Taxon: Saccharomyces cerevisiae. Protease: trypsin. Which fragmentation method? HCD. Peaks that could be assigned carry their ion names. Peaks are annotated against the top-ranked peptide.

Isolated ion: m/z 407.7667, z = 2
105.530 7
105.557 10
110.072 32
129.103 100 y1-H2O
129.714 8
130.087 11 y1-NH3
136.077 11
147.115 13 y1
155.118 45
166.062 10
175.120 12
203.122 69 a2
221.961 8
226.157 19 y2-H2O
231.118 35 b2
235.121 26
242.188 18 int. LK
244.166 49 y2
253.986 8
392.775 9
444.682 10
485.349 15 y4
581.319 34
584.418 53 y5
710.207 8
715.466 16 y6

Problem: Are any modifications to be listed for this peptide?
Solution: No modification to report.

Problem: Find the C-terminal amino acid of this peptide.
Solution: Lysine (K).

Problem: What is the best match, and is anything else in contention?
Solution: VMVLKPK (prob. 99%)

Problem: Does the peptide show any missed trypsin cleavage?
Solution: No site was missed.